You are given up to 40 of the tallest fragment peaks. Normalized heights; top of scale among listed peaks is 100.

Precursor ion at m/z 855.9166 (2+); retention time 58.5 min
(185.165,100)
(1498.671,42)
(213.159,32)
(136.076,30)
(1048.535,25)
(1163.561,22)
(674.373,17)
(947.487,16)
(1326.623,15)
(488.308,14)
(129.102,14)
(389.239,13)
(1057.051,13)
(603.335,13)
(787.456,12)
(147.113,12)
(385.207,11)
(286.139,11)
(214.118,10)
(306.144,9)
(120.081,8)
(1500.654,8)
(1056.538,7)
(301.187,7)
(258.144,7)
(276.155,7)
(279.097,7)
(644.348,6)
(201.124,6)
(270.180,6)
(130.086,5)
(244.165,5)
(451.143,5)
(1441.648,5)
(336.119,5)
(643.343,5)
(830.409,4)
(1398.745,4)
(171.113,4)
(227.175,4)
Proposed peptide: VIGDYDTC(cam)LADVLEK (prob. 99%)
Modified residues: carbamidomethylation on C8 | Calculated monoisotopic mass: 1709.8182 Da | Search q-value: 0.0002
Ion assignments: 185.165 -> a2, 1498.671 -> y13, 213.159 -> b2, 136.076 -> immonium Y, 1048.535 -> y9, 1163.561 -> y10, 674.373 -> y6, 947.487 -> y8, 1326.623 -> y11, 488.308 -> y4, 129.102 -> y1-H2O, 389.239 -> y3, 603.335 -> y5, 787.456 -> y7, 147.113 -> y1, 385.207 -> b4, 286.139 -> int IGD, 258.144 -> y2-H2O, 276.155 -> y2, 279.097 -> int DY, 270.180 -> b3, 130.086 -> y1-NH3, 451.143 -> int GDYD, 1441.648 -> y12, 336.119 -> int GDY, 171.113 -> int IG

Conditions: Proteins were cut into peptides with trypsin. Fragmented by HCD.